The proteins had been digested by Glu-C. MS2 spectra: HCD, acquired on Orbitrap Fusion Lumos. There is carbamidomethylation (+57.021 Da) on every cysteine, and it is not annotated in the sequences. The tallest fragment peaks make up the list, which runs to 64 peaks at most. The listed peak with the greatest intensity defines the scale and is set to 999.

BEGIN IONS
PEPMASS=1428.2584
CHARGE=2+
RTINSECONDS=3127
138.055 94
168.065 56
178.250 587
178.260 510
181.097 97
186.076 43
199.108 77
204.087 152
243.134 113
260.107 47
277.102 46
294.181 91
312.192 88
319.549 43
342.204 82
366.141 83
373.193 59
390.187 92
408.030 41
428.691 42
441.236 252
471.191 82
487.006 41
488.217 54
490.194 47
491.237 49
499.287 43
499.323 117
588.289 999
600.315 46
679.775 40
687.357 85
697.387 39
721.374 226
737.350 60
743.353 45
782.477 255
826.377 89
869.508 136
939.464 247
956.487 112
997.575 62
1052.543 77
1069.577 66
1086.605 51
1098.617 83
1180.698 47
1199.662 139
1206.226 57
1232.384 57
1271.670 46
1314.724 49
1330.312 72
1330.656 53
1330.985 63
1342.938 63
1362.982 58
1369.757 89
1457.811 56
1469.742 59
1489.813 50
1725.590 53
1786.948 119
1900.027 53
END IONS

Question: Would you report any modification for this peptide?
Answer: No, nothing to report.

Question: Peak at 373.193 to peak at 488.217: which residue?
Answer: The spacing of 115.024 matches aspartate (D), whose residue mass is 115.027.

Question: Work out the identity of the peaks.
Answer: 277.102 = y2 +EE, 390.187 = y3 +I, 491.237 = y4 +T, 588.289 = y5 +P, 687.357 = y6 +V, 1086.605 = y10, 1369.757 = y13 +PSV, 1786.948 = y17, 1900.027 = y18 +L, 260.107 = b2 +QM, 373.193 = b3 +I, 488.217 = b4 +D, 956.487 = b8, 1069.577 = b9 +L, 1271.670 = b11 +TT, 471.191 = b4-17, 826.377 = b7-17, 939.464 = b8-17, 1052.543 = b9-17, 1469.742 = b13-17, 294.181 = int PTI-18, 312.192 = int PTI, 342.204 = int IDL, 441.236 = int PTIE, 499.287 = int PSVKS

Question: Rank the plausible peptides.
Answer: QMIDLQNLLTTQSPSVKSLAVPTIEE
How sure: 0.99
Other contenders: none found

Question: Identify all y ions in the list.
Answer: y2, y3, y4, y5, y6, y10, y13, y17 and y18.

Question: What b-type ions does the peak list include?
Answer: b2, b3, b4, b8, b9 and b11.

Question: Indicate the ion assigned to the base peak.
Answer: The identity of the m/z 588.289 peak is y5: the last 5 residues (PTIEE), charge 1+.